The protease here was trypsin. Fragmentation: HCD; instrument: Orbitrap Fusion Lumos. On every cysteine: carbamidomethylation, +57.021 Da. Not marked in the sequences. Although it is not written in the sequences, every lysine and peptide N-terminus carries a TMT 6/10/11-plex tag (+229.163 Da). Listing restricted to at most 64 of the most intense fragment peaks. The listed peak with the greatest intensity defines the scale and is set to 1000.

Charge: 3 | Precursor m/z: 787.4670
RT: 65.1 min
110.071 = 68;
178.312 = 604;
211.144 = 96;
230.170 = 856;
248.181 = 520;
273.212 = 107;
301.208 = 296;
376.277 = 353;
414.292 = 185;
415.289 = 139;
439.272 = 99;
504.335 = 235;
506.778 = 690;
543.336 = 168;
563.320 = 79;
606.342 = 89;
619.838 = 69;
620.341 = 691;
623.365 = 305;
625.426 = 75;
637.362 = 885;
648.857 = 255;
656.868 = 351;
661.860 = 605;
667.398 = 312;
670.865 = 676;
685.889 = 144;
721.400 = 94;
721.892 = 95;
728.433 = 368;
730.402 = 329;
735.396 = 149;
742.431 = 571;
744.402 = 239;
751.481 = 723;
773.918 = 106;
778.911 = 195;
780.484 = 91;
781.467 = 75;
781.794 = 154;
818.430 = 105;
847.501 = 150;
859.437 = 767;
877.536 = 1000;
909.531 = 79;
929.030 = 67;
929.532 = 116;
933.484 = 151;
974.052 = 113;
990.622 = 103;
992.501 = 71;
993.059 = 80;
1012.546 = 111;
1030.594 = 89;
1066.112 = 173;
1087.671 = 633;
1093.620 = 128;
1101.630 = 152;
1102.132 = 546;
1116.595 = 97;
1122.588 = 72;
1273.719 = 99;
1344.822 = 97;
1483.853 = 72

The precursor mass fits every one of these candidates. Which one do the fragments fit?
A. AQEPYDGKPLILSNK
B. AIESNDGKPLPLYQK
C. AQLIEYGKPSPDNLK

Select B (AIESNDGKPLPLYQK).

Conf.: high
Peak annotations: 877.536 (y5); 637.362 (b8++); 230.170 (cleaved tag); 859.437 (b6); 751.481 (y9++); 1087.671 (y7); 742.431 (b10++); 376.277 (y1); 667.398 (y3); 301.208 (b1); 504.335 (y2); 414.292 (b2); 543.336 (b3); 781.794 (precursor-NH3+++); 847.501 (b12++); 685.889 (b9++); 415.289 (int. GK); 929.532 (b13++ M+1); 974.052 (y13++); 273.212 (a1); 990.622 (y6); 439.272 (y5++); 1273.719 (b8); 211.144 (int. PL); 780.484 (y4); 1030.594 (y14++); 993.059 (b14++); 909.531 (y12++); 781.467 (precursor-H2O+++); 625.426 (int. GKPL); 1483.853 (b10); 929.030 (b13++)